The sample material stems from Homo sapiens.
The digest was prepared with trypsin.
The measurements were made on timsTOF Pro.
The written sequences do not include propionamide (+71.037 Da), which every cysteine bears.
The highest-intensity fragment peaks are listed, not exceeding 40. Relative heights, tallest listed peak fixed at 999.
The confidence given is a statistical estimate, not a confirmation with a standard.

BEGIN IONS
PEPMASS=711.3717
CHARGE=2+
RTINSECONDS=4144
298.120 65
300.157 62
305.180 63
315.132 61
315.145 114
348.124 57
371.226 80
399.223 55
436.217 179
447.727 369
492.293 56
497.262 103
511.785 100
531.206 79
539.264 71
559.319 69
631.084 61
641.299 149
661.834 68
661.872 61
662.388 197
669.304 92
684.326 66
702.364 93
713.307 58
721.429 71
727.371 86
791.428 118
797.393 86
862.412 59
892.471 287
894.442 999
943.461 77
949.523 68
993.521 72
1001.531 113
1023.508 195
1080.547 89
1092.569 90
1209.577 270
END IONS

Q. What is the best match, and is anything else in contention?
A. VLGEMTELLSSSR
P(correct): 0.99

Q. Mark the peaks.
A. y8+ (892.47), y11+ (1209.58), y6+ (662.39), y9+ (1023.51), y4+ (436.22), y7+ (791.43), parent-H2O++ (702.36), a4+ (371.23), y12++ (661.83), internal LGE (300.16), b4+ (399.22)

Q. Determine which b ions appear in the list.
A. b4.

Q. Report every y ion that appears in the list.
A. y4, y6, y7, y8, y9, y11 and y12.

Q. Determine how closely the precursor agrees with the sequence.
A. The computed m/z is 711.3689; the error is therefore +4.0 ppm.